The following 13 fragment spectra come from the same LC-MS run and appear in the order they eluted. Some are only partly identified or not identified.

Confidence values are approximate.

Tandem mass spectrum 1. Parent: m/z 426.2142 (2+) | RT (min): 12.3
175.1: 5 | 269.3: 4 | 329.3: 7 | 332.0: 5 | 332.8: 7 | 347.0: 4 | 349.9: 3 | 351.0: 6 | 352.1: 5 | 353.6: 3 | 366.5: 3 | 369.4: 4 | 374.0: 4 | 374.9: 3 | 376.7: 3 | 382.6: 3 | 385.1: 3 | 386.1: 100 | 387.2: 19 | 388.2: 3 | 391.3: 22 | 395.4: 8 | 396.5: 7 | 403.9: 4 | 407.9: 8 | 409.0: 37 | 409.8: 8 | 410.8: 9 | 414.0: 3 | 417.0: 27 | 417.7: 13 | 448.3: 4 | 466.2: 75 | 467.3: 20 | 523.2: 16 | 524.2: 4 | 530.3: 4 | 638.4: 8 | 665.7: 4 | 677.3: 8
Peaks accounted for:
175.1: y1
329.3: y3
386.1: b3
387.2: b3 iso1
417.0: parent-H2O^2
448.3: y4-H2O
466.2: y4
467.3: y4 iso1
523.2: b4
524.2: b4 iso1
638.4: y6
677.3: b6
Plausible peptides: {"[+57.0215]-RGDHPGR": "65%"}
Measured neutral mass: 850.414 Da

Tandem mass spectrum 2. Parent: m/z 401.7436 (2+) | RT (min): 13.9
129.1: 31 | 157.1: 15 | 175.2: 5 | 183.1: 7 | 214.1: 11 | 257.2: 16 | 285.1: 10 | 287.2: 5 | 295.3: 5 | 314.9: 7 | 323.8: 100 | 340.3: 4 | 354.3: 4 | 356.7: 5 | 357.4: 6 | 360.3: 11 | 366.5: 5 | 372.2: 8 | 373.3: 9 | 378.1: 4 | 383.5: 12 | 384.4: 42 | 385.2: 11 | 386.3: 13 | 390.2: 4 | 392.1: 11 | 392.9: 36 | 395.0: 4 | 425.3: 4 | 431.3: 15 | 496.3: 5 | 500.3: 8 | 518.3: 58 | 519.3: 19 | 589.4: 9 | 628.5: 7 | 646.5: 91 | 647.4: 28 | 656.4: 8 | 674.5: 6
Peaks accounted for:
129.1: a2
157.1: b2
214.1: b3
257.2: a4
285.1: b4
295.3: y6^2
323.8: y7^2
354.3: b5-H2O
360.3: y3
372.2: b5
373.3: y8^2
392.9: parent-H2O^2
425.3: b6-H2O
431.3: y4
496.3: b7-H2O
500.3: y5-H2O
518.3: y5
519.3: y5 iso1
589.4: y6
646.5: y7
647.4: y7 iso1
656.4: b8
Plausible peptides: {"GVGASAAK[+14.0157]K": "85%"}
Calculated mass: 801.4709 Da; Protein match: DNA-binding protein HupB (hupB, P9WMK7); Measured neutral mass: 801.473 Da

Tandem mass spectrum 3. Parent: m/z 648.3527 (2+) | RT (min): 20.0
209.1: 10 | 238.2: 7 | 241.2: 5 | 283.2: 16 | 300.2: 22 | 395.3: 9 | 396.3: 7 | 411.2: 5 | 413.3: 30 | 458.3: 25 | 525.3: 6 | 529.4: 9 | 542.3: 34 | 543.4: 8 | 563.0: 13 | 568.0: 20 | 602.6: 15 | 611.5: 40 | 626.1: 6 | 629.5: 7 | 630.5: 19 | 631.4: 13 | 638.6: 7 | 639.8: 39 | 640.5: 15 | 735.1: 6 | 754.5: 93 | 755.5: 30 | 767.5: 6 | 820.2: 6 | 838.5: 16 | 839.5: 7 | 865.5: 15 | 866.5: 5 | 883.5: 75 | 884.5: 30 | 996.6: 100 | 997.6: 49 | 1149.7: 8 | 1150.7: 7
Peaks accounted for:
283.2: b2-NH3
300.2: b2
395.3: b3-H2O
413.3: b3
458.3: y4
525.3: b4-NH3
529.4: y5
542.3: b4
543.4: b4 iso1
563.0: y10^2
639.8: parent-H2O^2
754.5: y7
755.5: y7 iso1
767.5: b6
838.5: b7
839.5: b7 iso1
865.5: y8-H2O
883.5: y8
884.5: y8 iso1
996.6: y9
997.6: y9 iso1
1149.7: b10
1150.7: b10 iso1
Plausible peptides: {"[+57.0215]-NKIEPQAPVDK": "80%", "NK[+57.0215]IEPQAPVDK": "5%"}
Protein match: Glutamine synthetase (glnA1, P9WN39); Measured neutral mass: 1294.691 Da

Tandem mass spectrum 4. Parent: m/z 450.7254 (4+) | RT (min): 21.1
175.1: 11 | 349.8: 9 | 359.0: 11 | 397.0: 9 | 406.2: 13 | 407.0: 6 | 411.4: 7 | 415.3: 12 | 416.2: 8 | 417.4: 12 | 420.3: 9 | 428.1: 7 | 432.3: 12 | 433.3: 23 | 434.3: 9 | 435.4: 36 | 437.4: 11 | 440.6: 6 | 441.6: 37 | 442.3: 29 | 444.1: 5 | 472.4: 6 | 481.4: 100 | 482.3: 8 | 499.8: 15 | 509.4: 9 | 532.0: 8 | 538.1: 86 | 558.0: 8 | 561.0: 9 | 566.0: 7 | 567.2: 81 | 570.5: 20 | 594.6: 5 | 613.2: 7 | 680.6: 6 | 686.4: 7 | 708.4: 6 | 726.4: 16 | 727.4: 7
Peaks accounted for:
359.0: y10^3
411.4: b8-H2O^2
417.4: y7^2
420.3: b8^2
435.4: y12^3
481.4: y9^2
499.8: y14^3
509.4: b15^3
538.1: y10^2 or y15^3
567.2: y16^3
594.6: y11^2
613.2: b6
680.6: y13^2
708.4: b7-H2O
726.4: b7
727.4: b7 iso1
Plausible peptides: {"TSDHGDLLGAH[+57.0215]GGLHQK": "35%", "TSDHGDLLGAHGGLH[+57.0215]QK": "35%"}
Measured neutral mass: 1798.872 Da

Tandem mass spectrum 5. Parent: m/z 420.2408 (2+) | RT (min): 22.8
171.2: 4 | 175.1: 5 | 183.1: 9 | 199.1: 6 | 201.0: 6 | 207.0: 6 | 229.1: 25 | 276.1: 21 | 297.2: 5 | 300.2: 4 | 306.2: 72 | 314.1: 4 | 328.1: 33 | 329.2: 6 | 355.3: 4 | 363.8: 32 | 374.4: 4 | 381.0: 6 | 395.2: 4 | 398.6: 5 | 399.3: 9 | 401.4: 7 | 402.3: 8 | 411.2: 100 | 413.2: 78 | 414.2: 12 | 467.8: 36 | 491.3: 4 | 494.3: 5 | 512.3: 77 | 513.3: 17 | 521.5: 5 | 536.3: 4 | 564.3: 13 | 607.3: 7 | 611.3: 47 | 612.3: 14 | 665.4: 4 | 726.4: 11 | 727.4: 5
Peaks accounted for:
175.1: y1
201.0: a2
229.1: b2
276.1: y2
300.2: a3
306.2: y5^2
328.1: b3
363.8: y6^2
395.2: y3-H2O
399.3: a4
411.2: parent-H2O^2
413.2: y3
414.2: y3 iso1
494.3: y4-H2O
512.3: y4
513.3: y4 iso1
536.3: a5
564.3: b5
611.3: y5
612.3: y5 iso1
665.4: b6
726.4: y6
727.4: y6 iso1
Plausible peptides: {"LDVVHTR": "99%"}
Calculated mass: 838.4661 Da; Protein match: Probable peptidoglycan biosynthesis protein MviN (mviN, P9WJK3); Measured neutral mass: 838.467 Da

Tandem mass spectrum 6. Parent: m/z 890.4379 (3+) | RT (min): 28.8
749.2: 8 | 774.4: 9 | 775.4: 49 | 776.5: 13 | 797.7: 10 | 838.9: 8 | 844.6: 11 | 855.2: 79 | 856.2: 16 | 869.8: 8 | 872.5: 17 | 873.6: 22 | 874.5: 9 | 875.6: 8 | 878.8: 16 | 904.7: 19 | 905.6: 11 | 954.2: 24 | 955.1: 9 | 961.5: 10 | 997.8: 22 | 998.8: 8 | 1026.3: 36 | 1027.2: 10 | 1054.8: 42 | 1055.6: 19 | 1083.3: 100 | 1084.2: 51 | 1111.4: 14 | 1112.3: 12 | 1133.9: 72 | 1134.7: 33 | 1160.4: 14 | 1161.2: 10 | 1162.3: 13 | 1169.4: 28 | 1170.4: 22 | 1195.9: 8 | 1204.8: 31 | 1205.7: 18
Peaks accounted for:
749.2: y13^2
855.2: y15^2
904.7: y16^2
954.2: y17^2
961.5: b11
997.8: y18^2
1026.3: y19^2
1054.8: y20^2
1083.3: y21^2
1133.9: y22^2
1169.4: y23^2
1204.8: y24^2
Plausible peptides: {"[+57.0215]-GFAATGGGSVVPDEHVEALDEDKLAK": "60%"}
Measured neutral mass: 2668.292 Da

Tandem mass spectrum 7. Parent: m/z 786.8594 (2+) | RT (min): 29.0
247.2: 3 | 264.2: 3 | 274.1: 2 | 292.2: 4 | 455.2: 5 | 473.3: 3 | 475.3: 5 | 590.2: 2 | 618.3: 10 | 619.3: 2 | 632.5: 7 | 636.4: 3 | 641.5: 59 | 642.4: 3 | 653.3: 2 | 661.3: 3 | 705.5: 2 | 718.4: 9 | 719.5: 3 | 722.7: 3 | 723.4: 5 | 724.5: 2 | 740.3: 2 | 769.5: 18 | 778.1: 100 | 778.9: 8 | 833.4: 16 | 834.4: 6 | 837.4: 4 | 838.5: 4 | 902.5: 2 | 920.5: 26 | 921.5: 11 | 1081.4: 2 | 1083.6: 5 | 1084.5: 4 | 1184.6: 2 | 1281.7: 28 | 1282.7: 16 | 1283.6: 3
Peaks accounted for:
264.2: a2
292.2: b2
473.3: b4-NH3
475.3: y4
632.5: y11-H2O^2
636.4: b5-NH3
641.5: y11^2
653.3: b5
661.3: y5
718.4: y6
719.5: y6 iso1
723.4: b6-NH3
724.5: b6-NH3 iso1
740.3: b6
778.1: parent-H2O^2
833.4: y7
834.4: y7 iso1
837.4: b7-H2O
902.5: y8-H2O
920.5: y8
921.5: y8 iso1
1081.4: b9-NH3
1083.6: y9
1084.5: y9 iso1
1184.6: y10
1281.7: y11
1282.7: y11 iso1
Plausible peptides: {"QYPTYSN[+0.9840]GWSNVR": "99%"}
Calculated mass: 1571.7005 Da; Protein match: Probable arabinosyltransferase B (embB, P9WNL7); Measured neutral mass: 1571.704 Da

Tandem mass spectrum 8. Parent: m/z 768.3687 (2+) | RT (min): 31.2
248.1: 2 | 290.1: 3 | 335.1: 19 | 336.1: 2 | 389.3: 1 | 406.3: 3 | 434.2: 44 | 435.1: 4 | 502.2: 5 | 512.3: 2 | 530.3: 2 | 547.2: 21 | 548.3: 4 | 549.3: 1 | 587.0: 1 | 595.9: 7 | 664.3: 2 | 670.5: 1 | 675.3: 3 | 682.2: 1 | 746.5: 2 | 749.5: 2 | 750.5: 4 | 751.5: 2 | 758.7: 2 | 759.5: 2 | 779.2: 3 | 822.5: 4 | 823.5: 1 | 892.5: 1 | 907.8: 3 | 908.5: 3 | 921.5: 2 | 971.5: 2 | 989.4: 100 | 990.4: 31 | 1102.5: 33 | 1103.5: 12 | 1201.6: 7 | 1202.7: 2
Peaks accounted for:
335.1: b2
406.3: a3
434.2: y4 or b3
530.3: b4-NH3
547.2: b4
548.3: b4 iso1
759.5: parent-H2O^2
779.2: y7
989.4: y9
990.4: y9 iso1
1102.5: y10
1103.5: y10 iso1
1201.6: y11
1202.7: y11 iso1
Plausible peptides: {"[+57.0215]-YNVLPLDDDTASR": "70%"}
Measured neutral mass: 1534.723 Da

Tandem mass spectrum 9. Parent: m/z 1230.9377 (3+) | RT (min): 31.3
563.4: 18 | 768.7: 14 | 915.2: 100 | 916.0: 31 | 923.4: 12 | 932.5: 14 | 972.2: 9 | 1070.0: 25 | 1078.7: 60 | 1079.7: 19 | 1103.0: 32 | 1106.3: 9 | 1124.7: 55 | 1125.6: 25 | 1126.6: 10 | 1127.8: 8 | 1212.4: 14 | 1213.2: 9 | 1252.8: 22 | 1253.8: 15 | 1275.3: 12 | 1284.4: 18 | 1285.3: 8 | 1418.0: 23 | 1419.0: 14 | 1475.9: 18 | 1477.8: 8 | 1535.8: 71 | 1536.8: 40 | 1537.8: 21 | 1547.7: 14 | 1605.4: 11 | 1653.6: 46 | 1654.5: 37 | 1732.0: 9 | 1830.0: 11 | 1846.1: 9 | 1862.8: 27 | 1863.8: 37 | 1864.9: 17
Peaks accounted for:
768.7: y17^2
915.2: y20^2
923.4: b20-H2O^2 or b20-NH3^2
1078.7: b23^2
1103.0: y35^3
1124.7: y12
1125.6: y12 iso1
1252.8: y14 or y26^2
1275.3: b28-H2O^2
1284.4: b28^2
1418.0: y30^2
1535.8: y17
1536.8: y17 iso1
1547.7: y33^2
1653.6: y35^2
1732.0: y19
1862.8: b20
1863.8: b20 iso1
Plausible peptides: {"TGVGAPDSGN[+0.9840]GGTDHPTVQLPPVPSVGAPPAAAGGETPTR": "35%", "TGVGAPDSGNGGTDHPTVQ[+0.9840]LPPVPSVGAPPAAAGGETPTR": "5%"}
Measured neutral mass: 3689.791 Da

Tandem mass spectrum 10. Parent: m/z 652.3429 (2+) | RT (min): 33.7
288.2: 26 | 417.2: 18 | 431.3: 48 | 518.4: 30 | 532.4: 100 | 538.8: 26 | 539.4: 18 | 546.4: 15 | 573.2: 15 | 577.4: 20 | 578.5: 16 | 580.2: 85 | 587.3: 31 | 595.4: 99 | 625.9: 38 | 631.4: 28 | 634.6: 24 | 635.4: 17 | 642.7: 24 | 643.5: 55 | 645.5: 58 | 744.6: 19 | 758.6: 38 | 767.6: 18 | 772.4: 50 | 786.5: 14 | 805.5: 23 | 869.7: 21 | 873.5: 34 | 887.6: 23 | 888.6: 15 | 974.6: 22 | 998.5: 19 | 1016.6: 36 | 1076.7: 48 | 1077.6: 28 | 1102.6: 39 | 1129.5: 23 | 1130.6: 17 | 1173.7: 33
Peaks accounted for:
288.2: b3 or y2
417.2: b4
431.3: y3
532.4: y4
546.4: b5
643.5: parent-H2O^2
645.5: y5
758.6: y6
772.4: b7
869.7: y7-H2O
873.5: b8
887.6: y7
888.6: y7 iso1
998.5: b9-H2O
1016.6: y8
1129.5: b10
1130.6: b10 iso1
Plausible peptides: {"ASEEEILTE[+14.0157]IR": "90%"}
Calculated mass: 1302.6667 Da; Protein match: ATP synthase subunit alpha (atpA, P9WPU7); Measured neutral mass: 1302.671 Da

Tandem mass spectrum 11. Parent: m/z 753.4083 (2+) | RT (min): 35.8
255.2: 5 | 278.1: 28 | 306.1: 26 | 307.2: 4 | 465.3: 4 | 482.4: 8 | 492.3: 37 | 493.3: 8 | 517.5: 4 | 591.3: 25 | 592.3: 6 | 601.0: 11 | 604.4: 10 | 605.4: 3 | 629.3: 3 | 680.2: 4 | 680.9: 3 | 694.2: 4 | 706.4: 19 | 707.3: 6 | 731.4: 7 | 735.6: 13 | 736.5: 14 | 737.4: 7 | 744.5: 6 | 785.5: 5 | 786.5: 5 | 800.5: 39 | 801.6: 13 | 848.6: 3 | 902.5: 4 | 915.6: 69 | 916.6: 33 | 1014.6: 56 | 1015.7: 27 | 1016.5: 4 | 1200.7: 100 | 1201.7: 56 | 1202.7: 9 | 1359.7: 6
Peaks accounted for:
278.1: a2
306.1: b2
492.3: b3
493.3: b3 iso1
517.5: y5
591.3: b4
592.3: b4 iso1
601.0: y11^2
604.4: y6
605.4: y6 iso1
706.4: b5
707.3: b5 iso1
744.5: parent-H2O^2
785.5: b6-H2O
800.5: y8
801.6: y8 iso1
902.5: b7
915.6: y9
916.6: y9 iso1
1014.6: y10
1015.7: y10 iso1
1200.7: y11
1201.7: y11 iso1
1359.7: b12
Plausible peptides: {"[+57.0215]-TFWVDPVSGTIVK": "70%"}
Measured neutral mass: 1504.802 Da

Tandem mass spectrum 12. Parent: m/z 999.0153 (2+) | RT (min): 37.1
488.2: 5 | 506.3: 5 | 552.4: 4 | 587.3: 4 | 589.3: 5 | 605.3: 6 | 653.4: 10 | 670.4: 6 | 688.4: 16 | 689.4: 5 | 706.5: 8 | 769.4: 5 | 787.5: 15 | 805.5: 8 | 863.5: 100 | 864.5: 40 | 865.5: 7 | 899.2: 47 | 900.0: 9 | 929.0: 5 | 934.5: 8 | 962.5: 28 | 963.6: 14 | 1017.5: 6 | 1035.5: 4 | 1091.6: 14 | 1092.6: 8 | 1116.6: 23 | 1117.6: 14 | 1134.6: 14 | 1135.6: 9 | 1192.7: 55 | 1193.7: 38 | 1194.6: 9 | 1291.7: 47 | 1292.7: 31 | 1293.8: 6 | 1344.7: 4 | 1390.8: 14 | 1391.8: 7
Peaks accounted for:
552.4: y4
589.3: b6-H2O
653.4: y5
688.4: b7-H2O
706.5: b7
769.4: y13^2
787.5: b8-H2O
805.5: b8
863.5: y7
864.5: y7 iso1
899.2: y16^2
962.5: y8
963.6: y8 iso1
1017.5: b10-H2O
1035.5: b10
1091.6: y9
1092.6: y9 iso1
1116.6: b11-H2O
1134.6: b11
1135.6: b11 iso1
1192.7: y10
1193.7: y10 iso1
1291.7: y11
1292.7: y11 iso1
1344.7: b13
1390.8: y12
1391.8: y12 iso1
Plausible peptides: {"TVSN[+0.9840]GFVVTEVPITFTER": "95%"}
Calculated mass: 1996.0153 Da; Protein match: Bifunctional apolipoprotein N-acyltransferase/polyprenol monophosphomannose synthase (ppm1, O53493); Measured neutral mass: 1996.016 Da

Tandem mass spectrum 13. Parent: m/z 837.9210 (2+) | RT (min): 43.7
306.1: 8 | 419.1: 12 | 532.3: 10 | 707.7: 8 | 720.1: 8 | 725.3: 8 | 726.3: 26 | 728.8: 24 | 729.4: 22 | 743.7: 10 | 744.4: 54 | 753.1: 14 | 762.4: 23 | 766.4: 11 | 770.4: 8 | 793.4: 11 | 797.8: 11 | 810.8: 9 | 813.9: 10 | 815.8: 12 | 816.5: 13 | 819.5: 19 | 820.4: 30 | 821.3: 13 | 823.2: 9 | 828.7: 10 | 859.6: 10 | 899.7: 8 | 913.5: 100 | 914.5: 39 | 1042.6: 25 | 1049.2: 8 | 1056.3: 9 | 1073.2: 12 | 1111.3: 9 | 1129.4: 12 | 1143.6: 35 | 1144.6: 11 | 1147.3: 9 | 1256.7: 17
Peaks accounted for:
306.1: b3
419.1: b4
532.3: b5
744.4: b7-H2O
762.4: b7
816.5: y8
859.6: b8
913.5: y9
914.5: y9 iso1
1042.6: y10
1143.6: y11
1144.6: y11 iso1
1256.7: y12
Plausible peptides: {"SAFLLTEPDVGSDPAR": "90%"}
Calculated mass: 1673.8261 Da; Protein match: Probable acyl-CoA dehydrogenase FadE10 (fadE10, P9WQF7); Measured neutral mass: 1673.827 Da

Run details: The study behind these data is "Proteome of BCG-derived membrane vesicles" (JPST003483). The material is from Mycobacterium tuberculosis variant bovis BCG. The proteomes of membrane vesicles (extracellular vesicles) from Mycobacterium bovis BCG were compared between two culture conditions: static culture in Sauton's medium, used for vaccine production, and planktonic culture in Mueller-Hinton II broth. Two samples came from each condition. Vesicle proteins (10 µg) separated by 12% SDS-PAGE, Coomassie stained, 4 gel pieces per lane excised, reduced, alkylated, trypsin in-gel digested; nanoLC-MS/MS on Orbitrap Velos Pro with Advance UHPLC. Enzyme used for proteolysis: trypsin. Note that the instrument was LTQ Orbitrap Velos Pro. The fragment scans are low resolution (about ±0.5 m/z).